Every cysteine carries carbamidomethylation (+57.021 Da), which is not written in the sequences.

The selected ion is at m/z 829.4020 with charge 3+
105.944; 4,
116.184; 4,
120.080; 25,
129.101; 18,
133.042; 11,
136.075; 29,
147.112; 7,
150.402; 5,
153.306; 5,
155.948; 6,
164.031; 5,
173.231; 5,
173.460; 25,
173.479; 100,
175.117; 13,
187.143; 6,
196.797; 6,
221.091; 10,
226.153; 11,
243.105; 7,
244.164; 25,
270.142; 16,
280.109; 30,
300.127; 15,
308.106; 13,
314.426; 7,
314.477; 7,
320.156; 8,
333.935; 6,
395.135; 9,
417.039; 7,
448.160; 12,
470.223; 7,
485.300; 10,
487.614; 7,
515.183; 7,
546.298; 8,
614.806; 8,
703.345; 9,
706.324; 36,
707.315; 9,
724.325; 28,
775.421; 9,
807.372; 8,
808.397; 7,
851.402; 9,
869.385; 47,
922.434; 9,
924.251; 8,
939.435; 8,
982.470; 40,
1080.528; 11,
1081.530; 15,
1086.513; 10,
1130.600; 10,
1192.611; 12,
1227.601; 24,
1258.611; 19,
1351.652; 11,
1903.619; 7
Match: YGVPKPGLEDSDFVLYCQSGVR
Confidence in the match: 0.90
Formula: C111H168N28O35S | Intensity explained: 34% | Bonds covered: 9 of 21 | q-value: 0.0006 | Stretches of unproven order: Y1-G2, P4-D12, Q18-V21
Ion assignments: 120.080 -> F immonium, 133.042 -> C(cam) immonium, 136.075 -> Y immonium, 175.117 -> y1, 221.091 -> b2, 320.156 -> b3, 546.298 -> y5, 614.806 -> y10^2+, 703.345 -> b13^2+, 706.324 -> y6, 707.315 -> y12-NH3^2+, 869.385 -> y7, 982.470 -> y8, 1081.530 -> y9, 1258.611 -> b12

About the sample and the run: Taxonomy: Labeo rohita. Sample conditions: material: intestine tissue; treatment: vehicle (PBS injection); time: 48 hours post infection. enzyme=trypsin. Mass spectrometer: Orbitrap Fusion. Fragmentation method: HCD.